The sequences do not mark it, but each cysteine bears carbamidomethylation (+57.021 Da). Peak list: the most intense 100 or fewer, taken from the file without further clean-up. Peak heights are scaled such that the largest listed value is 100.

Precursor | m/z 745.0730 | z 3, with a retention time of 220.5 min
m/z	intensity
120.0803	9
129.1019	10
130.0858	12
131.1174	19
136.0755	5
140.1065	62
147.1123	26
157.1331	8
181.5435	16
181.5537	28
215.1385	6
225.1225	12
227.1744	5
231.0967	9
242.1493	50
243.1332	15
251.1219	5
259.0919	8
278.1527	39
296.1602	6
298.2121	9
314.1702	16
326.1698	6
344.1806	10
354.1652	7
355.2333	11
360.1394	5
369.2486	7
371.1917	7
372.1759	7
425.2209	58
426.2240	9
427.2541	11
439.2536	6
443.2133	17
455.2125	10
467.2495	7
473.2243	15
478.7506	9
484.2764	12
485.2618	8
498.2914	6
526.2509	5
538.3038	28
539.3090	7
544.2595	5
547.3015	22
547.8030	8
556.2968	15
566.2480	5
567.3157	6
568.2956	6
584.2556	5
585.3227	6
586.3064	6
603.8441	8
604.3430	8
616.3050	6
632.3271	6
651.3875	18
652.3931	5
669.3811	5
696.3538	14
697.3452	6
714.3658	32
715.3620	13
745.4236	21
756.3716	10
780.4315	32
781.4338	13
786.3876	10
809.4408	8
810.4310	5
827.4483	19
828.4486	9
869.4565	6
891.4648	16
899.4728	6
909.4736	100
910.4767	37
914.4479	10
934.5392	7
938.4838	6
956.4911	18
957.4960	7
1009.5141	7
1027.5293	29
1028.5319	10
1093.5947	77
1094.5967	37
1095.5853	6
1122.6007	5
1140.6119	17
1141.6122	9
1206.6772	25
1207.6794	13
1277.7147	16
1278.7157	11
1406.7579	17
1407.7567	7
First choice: LQLETEIEALK[+56.0262]EELLFMK [very likely, 90%]
Calculated monoisotopic mass: 2232.1963 Da | Precursor error: +0.4 ppm | Intensity explained: 79% | Protein match: Keratin, type I cytoskeletal 18 (KRT18, P05783) | Protein positions: 197-214 | Precursor neutral mass: 2232.197 Da | Residues the ladder does not order: L1-Q2
Fragment assignments: 120.0803 (imm F), 129.1019 (y1-H2O+), 130.0858 (y1-NH3+), 147.1123 (y1+), 215.1385 (internal LE-CO), 225.1225 (b2-NH3+), 227.1744 (internal LL), 231.0967 (internal ET), 242.1493 (b2+), 243.1332 (internal LE), 259.0919 (internal EE), 278.1527 (y2+), 296.1602 (internal K[+56.0262]E-H2O), 298.2121 (internal LK[+56.0262]), 314.1702 (internal K[+56.0262]E), 326.1698 (internal LET-H2O), 344.1806 (internal LET), 354.1652 (internal EIE-H2O), 355.2333 (b3+), 360.1394 (internal ETE), 369.2486 (internal ALK[+56.0262]), 371.1917 (internal QLE), 372.1759 (internal EIE), 425.2209 (y3+), 426.2240 (y3+ isotope), 427.2541 (internal LK[+56.0262]E), 443.2133 (internal K[+56.0262]EE), 467.2495 (b4-NH3+), 473.2243 (internal LETE), 484.2764 (b4+), 485.2618 (internal EELL), 498.2914 (internal EALK[+56.0262]), 538.3038 (y4+), 539.3090 (y4+ isotope), 547.3015 (y8++), 547.8030 (y8++ isotope), 556.2968 (internal LK[+56.0262]EE), 567.3157 (b5-H2O+), 568.2956 (b5-NH3+), 585.3227 (b5+), 603.8441 (y9++), 604.3430 (y9++ isotope), 651.3875 (y5+), 652.3931 (y5+ isotope), 696.3538 (b6-H2O+), 697.3452 (b6-NH3+), 714.3658 (b6+), 780.4315 (y6+), 781.4338 (y6+ isotope), 809.4408 (b7-H2O+), 827.4483 (b7+), 828.4486 (b7+ isotope), 891.4648 (y7-H2O+), 909.4736 (y7+), 910.4767 (y7+ isotope), 938.4838 (b8-H2O+), 956.4911 (b8+), 957.4960 (b8+ isotope), 1009.5141 (b9-H2O+), 1027.5293 (b9+), 1028.5319 (b9+ isotope), 1093.5947 (y8+), 1094.5967 (y8+ isotope), 1122.6007 (b10-H2O+), 1140.6119 (b10+), 1141.6122 (b10+ isotope), 1206.6772 (y9+), 1207.6794 (y9+ isotope), 1277.7147 (y10+), 1278.7157 (y10+ isotope), 1406.7579 (y11+), 1407.7567 (y11+ isotope)

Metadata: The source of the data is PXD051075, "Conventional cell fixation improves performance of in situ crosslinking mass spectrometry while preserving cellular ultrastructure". Species listed for the study: Escherichia coli and Homo sapiens. Recorded for this sample: strain: A549; material: cells; treatment: 4% formaldehyde fixation; dose: 1 mM labeling reagent; time: 30 min labeling; medium: Ham's F-12K with 10% FBS. Proteolytic enzyme: trypsin. Spectra were acquired by HCD fragmentation; the instrument was Orbitrap Eclipse.